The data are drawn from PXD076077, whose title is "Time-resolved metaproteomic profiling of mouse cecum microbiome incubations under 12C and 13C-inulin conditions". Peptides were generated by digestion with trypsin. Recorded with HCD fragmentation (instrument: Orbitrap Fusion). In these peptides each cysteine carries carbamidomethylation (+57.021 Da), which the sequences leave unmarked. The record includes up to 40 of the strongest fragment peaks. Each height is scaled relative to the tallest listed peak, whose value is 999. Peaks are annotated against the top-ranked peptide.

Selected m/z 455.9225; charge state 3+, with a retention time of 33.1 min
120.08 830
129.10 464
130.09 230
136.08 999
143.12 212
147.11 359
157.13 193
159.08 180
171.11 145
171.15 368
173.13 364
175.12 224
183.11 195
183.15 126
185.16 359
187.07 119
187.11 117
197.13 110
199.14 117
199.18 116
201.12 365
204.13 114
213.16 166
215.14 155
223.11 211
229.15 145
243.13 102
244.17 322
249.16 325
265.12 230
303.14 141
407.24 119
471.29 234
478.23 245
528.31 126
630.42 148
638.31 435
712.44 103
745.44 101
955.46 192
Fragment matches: y1 147.11, y8 955.46, y8(2+) 478.23, b2 199.14, y1-H2O 129.10, y1-NH3 130.09, a2 171.15, imm F 120.08
Best hit: VVLVPDHFTPNK
Est. probability: 0.90
Modified residues: none; Molecular formula: C64H100N16O17; Calculated mass: 1364.7452 Da; Error: +0.3 ppm; Explained intensity: 29%; Order not shown by the fragments: L3-V4, P5-N11